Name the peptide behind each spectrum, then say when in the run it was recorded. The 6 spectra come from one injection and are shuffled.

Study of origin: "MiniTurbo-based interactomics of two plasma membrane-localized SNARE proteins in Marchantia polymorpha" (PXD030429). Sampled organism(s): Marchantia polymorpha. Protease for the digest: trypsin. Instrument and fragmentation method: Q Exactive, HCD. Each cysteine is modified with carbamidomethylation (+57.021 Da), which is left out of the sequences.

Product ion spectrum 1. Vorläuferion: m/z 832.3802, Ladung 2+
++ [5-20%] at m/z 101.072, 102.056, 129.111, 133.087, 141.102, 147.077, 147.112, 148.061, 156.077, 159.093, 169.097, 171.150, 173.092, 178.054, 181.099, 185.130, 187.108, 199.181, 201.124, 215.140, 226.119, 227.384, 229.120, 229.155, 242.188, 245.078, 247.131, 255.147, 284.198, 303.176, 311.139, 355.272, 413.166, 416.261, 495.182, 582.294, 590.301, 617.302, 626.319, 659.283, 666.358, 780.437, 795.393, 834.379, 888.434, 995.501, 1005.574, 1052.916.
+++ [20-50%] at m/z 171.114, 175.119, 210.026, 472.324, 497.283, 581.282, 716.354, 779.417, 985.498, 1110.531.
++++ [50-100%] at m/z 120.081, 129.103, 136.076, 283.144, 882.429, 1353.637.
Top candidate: YFGGEDLSESYIQR
Certainty: 99%
Competing matches: none in contention
Ion assignments: [(101.072, "imm Q"), (102.056, "imm E"), (120.081, "imm F"), (136.076, "imm Y"), (175.119, "y1"), (283.144, "a2"), (303.176, "y2"), (311.139, "b2"), (416.261, "y3"), (666.358, "y5"), (795.393, "y6"), (882.429, "y7"), (995.501, "y8"), (1110.531, "y9"), (1353.637, "y12")]
Elution time: 93.4 minutes

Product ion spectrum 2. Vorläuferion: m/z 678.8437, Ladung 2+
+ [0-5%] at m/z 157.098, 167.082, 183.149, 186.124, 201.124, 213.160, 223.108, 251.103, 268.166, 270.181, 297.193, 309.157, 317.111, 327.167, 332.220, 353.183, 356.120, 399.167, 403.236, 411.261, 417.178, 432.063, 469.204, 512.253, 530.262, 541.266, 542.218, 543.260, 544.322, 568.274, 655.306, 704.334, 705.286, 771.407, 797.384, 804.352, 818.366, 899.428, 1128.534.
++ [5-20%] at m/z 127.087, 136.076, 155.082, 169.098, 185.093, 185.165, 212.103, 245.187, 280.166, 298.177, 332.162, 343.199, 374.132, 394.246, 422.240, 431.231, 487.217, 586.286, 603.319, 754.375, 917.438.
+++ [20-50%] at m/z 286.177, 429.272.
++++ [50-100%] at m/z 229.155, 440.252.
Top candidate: VLGGSGDPAYPGGPL
Certainty: 99%
Competing matches: none in contention
Ion assignments: [(127.087, "internal PG-CO"), (136.076, "imm Y"), (155.082, "internal PG"), (169.098, "internal PA"), (185.165, "a2"), (212.103, "internal PGG"), (213.160, "b2"), (229.155, "y2"), (268.166, "y3-H2O"), (270.181, "b3"), (286.177, "y3"), (309.157, "internal PGGP"), (317.111, "internal GSGD"), (332.162, "internal PAY"), (343.199, "y4"), (440.252, "y5"), (543.260, "internal PAYPGG"), (568.274, "b7-H2O"), (586.286, "b7"), (603.319, "y6"), (754.375, "b9"), (771.407, "y8"), (899.428, "b10-H2O"), (917.438, "b10"), (1128.534, "b13")]
Elution time: 81.1 minutes

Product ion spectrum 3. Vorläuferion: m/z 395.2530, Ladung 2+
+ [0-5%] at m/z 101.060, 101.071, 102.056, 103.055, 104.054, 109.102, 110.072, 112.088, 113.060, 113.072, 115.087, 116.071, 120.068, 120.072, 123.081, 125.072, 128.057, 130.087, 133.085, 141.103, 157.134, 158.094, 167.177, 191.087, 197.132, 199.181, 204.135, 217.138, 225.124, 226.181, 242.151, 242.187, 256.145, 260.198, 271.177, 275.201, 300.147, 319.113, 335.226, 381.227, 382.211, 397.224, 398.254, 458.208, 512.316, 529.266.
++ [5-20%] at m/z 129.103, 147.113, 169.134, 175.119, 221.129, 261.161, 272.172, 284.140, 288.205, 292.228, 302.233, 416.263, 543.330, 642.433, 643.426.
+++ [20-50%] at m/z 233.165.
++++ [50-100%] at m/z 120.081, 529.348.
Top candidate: FLIRIAG
Certainty: 90%
Competing matches: none in contention
Ion assignments: [(112.088, "imm R-NH3"), (120.081, "imm F"), (233.165, "a2"), (242.151, "y3-H2O"), (261.161, "b2"), (398.254, "y4-H2O"), (416.263, "y4"), (512.316, "y5-NH3"), (529.348, "y5"), (642.433, "y6"), (643.426, "b5")]
Elution time: 98.8 minutes

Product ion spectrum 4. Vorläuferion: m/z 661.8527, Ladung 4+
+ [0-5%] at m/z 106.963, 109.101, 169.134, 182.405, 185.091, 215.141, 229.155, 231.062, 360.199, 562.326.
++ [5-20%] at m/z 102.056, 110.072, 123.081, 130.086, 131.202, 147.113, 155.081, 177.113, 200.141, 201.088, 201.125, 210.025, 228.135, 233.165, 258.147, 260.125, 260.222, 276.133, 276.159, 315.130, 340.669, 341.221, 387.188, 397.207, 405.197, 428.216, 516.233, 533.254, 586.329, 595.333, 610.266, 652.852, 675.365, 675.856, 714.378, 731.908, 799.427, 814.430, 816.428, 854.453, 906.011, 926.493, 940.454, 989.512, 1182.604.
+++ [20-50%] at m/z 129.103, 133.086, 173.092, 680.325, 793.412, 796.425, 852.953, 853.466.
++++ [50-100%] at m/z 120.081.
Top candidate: AENLLKEAITEHIELFLFQEEK
Certainty: 99%
Competing matches: none in contention
Ion assignments: [(102.056, "imm E"), (110.072, "imm H"), (120.081, "imm F"), (129.103, "y1-H2O"), (130.086, "y1-NH3"), (147.113, "y1"), (173.092, "a2"), (200.141, "internal NL-CO"), (201.088, "b2"), (215.141, "internal IT"), (228.135, "internal NL"), (258.147, "y2-H2O"), (276.133, "internal FQ"), (276.159, "y2"), (315.130, "b3"), (340.669, "y5++"), (341.221, "internal NLL"), (387.188, "y3-H2O"), (397.207, "y6++"), (405.197, "y3"), (428.216, "b4"), (516.233, "y4-NH3"), (533.254, "y4"), (675.365, "b12++"), (680.325, "y5"), (731.908, "b13++"), (793.412, "y6"), (796.425, "b14++"), (852.953, "b15++"), (926.493, "b16++"), (1182.604, "y9")]
Elution time: 104.2 minutes

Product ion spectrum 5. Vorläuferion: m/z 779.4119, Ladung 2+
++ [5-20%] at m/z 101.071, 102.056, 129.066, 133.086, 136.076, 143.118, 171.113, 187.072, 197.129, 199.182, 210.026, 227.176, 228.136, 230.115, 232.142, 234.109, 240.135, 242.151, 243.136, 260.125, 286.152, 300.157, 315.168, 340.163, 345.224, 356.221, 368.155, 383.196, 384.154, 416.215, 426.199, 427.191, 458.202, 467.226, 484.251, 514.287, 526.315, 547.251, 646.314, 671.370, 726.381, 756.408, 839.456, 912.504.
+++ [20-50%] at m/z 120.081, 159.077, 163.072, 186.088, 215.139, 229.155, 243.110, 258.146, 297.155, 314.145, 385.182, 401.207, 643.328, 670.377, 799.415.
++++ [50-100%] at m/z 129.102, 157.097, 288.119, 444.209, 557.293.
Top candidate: [+43.0058]-ITGEILEIVAGANASG
Certainty: 90%
Competing matches: none in contention
Ion assignments: [(101.071, "internal AG-CO"), (102.056, "imm E"), (129.066, "internal AG"), (129.102, "a1"), (143.118, "internal VA-CO"), (157.097, "b1"), (159.077, "internal TG"), (163.072, "y2"), (171.113, "internal VA"), (186.088, "internal AN"), (187.072, "internal GE"), (199.182, "internal IL-CO"), (215.139, "internal EI-CO"), (227.176, "internal IL"), (228.136, "internal VAG"), (234.109, "y3"), (240.135, "b2-H2O"), (243.110, "internal GAN"), (243.136, "internal EI"), (258.146, "b2"), (288.119, "internal TGE"), (297.155, "b3-H2O"), (300.157, "internal GEI"), (314.145, "internal AGAN"), (315.168, "b3"), (356.221, "internal EIL"), (416.215, "a4"), (426.199, "b4-H2O"), (444.209, "b4"), (458.202, "y6-H2O"), (547.251, "y7"), (557.293, "b5"), (646.314, "y8"), (670.377, "b6"), (799.415, "b7"), (912.504, "b8")]
Elution time: 104.2 minutes

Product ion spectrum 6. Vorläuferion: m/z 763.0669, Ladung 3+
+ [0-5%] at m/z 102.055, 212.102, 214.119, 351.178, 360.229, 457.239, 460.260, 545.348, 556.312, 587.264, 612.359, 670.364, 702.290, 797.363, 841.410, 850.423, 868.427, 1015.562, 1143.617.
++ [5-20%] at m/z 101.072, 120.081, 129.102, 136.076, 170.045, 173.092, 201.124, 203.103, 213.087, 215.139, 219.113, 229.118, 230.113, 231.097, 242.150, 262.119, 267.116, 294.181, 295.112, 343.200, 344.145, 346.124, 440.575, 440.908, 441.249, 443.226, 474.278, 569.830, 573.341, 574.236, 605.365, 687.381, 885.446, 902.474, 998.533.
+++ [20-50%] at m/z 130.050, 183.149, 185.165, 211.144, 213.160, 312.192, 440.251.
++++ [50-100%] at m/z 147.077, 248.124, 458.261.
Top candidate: VLFNVNSQLQTEDIDIPLTQ
Certainty: 99%
Competing matches: none in contention
Ion assignments: [(101.072, "imm Q"), (102.055, "imm E"), (120.081, "imm F"), (130.050, "y1-NH3"), (147.077, "y1"), (183.149, "internal IP-CO"), (185.165, "a2"), (201.124, "internal DI-CO"), (211.144, "internal IP"), (213.160, "b2"), (214.119, "internal NV"), (215.139, "internal LT"), (229.118, "internal DI"), (230.113, "y2-H2O"), (231.097, "y2-NH3"), (242.150, "internal QL"), (248.124, "y2"), (262.119, "internal FN"), (294.181, "internal PLT-H2O"), (312.192, "internal PLT"), (343.200, "y3-H2O"), (344.145, "internal DID"), (346.124, "internal TED"), (360.229, "b3"), (440.251, "y4-H2O"), (443.226, "internal NSQL"), (457.239, "internal SQLQ"), (458.261, "y4"), (545.348, "a5"), (556.312, "b5-NH3"), (573.341, "b5"), (687.381, "b6"), (885.446, "b8-NH3"), (902.474, "b8"), (998.533, "b9-NH3"), (1015.562, "b9"), (1143.617, "b10")]
Elution time: 97.1 minutes